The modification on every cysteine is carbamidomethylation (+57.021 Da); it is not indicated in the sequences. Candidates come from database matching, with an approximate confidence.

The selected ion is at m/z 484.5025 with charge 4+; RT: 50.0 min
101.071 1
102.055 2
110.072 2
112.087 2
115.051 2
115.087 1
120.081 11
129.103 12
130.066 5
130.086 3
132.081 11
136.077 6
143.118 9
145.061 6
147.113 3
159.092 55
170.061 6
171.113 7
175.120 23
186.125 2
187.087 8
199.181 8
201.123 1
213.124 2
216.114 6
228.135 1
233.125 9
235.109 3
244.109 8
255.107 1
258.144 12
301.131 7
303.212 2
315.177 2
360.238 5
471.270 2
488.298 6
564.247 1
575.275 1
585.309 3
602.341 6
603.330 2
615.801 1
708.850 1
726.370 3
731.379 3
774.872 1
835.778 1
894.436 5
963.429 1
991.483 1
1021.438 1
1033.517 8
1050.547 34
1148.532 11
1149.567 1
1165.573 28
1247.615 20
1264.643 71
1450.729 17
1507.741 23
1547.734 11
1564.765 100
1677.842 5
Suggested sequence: SGLLGGWVDRYENQGKR 0.99
Modified residues: none
Intensity explained: 83%
Cleavages seen: 15 of 16
Protein: Oligopeptidase F (pepF, A0A0B7GXV6)
Position in protein: 350-366
Order not fixed by the main ion series: S1-G2
Assigned peaks:
175.120,y1
303.212,y2
360.238,y3
488.298,y4
602.341,y5
731.379,y6
894.436,y7
1050.547,y8
1165.573,y9
1264.643,y10
1450.729,y11
1507.741,y12
1564.765,y13
1677.842,y14
145.061,b2
258.144,b3
471.270,y4-NH3
585.309,y5-NH3
1033.517,y8-NH3
1148.532,y9-NH3
1247.615,y10-NH3
1547.734,y13-NH3
115.051,internal GG
143.118,internal GL-CO
171.113,internal GL
186.125,internal GK
216.114,internal GW-CO
228.135,internal LGG
244.109,internal GW
301.131,internal GGW
564.247,internal DRYE
101.071,immonium Q
102.055,immonium E
112.087,immonium R-NH3
136.077,immonium Y
159.092,immonium W

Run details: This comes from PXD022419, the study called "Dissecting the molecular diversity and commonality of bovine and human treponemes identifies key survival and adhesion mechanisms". Experimental condition: material: cell pellet. Proteins were subjected to digestion with trypsin. Spectrometer: Q Exactive.